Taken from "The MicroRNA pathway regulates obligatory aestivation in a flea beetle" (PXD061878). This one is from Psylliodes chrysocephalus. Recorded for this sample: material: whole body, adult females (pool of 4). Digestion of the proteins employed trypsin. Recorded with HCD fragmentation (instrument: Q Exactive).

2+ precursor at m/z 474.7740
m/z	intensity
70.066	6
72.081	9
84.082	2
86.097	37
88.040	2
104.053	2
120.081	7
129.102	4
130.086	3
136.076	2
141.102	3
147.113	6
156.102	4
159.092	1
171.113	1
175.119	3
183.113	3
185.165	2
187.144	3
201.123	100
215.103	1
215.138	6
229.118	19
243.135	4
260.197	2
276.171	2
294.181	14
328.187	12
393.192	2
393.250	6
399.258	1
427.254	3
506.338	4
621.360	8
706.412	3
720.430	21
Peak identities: 147.113 (y1), 294.181 (y2), 393.250 (y3), 506.338 (y4), 621.360 (y5), 720.430 (y6), 229.118 (b2), 328.187 (b3), 129.102 (y1-H2O), 130.086 (y1-NH3), 276.171 (y2-H2O), 88.040 (a1), 201.123 (a2), 215.103 (int. VD), 427.254 (int. VDIV), 72.081 (imm(V)), 84.082 (imm(K-NH3)), 86.097 (imm(L/I)), 120.081 (imm(F))
Interpretation: DIVDIVFK (prob. 0.99)
Modifications: none
Formula: C45H73N9O13
Theoretical neutral mass: 947.5328 Da
Backbone bonds with an ion: 6 of 7
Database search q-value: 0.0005
Protein: Peroxisomal membrane protein 11B (PSYICH_LOCUS12432, A0A9P0D020)
Location: 159-166
Species: Psylliodes chrysocephalus
Observed mass: 947.533 Da